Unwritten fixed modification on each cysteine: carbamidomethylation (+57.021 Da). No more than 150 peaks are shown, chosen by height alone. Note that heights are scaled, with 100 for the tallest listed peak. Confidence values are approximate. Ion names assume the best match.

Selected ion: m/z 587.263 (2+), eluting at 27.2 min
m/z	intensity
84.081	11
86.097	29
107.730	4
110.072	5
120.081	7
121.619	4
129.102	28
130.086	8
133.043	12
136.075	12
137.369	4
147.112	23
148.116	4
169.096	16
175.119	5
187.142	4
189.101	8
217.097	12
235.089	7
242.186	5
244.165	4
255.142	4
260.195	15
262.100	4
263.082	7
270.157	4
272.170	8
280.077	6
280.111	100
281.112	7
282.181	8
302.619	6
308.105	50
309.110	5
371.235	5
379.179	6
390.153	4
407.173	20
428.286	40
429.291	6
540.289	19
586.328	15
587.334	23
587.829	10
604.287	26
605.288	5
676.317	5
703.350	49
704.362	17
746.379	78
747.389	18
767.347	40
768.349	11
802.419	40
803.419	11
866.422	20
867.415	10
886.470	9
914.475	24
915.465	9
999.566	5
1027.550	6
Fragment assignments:
175.119	y1 +R
272.170	y2 +P
604.287	y5 +GM[Oxidation]Q
767.347	y6 +Y
866.422	y7 +V
308.105	b2 +CF
407.173	b3 +V
255.142	y2-NH3
540.289	y5-CH4SO
703.350	y6-CH4SO
802.419	y7-CH4SO
133.043	a1
280.111	a2
379.179	a3
120.081	immonium F
136.075	immonium Y
281.112	a2+i
309.110	b2+i
605.288	y5+i
768.349	y6+i
803.419	y7-CH4SO+i
Assignment: CFVYGM[Oxidation]QPR - 99%
Modifications: oxidation on M6; Chemical formula: C51H76N14O14S2; Theoretical neutral mass: 1172.5107 Da; Protein's organism: Aspergillus brasiliensis
Probable co-eluting peptide: TIRYPDPAIK, charge 2, m/z 587.33; its peaks: y1 147.112, y2 260.195, y4 428.286, b6 746.379, b8 914.475, b9 1027.550

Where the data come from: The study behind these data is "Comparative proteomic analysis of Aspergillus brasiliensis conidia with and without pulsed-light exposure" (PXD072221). The sample analysed here came from Aspergillus brasiliensis CBS 101740. Sample details: strain: CBS 101740; material: conidia; treatment: untreated control; dose: 0 J/cm2. The digesting enzyme was trypsin. For these measurements the instrument was Q Exactive HF.